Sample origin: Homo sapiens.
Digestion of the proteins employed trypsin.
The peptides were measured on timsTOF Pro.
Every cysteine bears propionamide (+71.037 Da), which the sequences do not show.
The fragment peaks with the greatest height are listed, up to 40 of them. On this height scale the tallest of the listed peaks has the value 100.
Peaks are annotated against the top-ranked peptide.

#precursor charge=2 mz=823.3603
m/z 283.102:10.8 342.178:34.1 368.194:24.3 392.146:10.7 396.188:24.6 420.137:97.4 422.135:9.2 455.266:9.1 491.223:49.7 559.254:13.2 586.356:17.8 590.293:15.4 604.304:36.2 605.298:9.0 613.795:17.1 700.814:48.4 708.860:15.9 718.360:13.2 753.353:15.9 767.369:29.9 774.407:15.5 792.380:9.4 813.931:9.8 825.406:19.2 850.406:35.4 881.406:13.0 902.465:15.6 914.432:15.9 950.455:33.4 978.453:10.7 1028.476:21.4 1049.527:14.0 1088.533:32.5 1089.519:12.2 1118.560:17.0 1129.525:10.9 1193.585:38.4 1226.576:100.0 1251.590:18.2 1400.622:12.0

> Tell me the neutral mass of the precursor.
It comes to 1644.706 Da, via (m/z − 1.00728) × 2.

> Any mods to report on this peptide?
Negative.

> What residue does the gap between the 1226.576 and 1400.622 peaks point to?
The gap equals 174.046 and corresponds to cysteine (C) with propionamide, which has a residue mass of 174.046.

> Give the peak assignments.
ion	m/z
y(5)	491.223
y(6) +L	604.304
y(7) +Y	767.369
y(8) +F	914.432
y(9) +N	1028.476
y(10) +T	1129.525
y(11) +P	1226.576
y(11)²⁺	613.795
y(12) +C	1400.622
y(12)²⁺	700.814
b(3) +CAC	420.137

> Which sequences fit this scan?
CACPTNFYLGSDGR
Est. probability: 99%

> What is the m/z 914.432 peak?
The peak at m/z 914.432 is the ion y(8), which here means the last 8 residues (FYLGSDGR), charge 1+.

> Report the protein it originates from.
Prolow-density lipoprotein receptor-related protein 1 (LRP1, Q07954), residues 3315 to 3328.

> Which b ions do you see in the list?
b3.

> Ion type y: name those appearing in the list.
y5, y6, y7, y8, y9, y10, y11 and y12.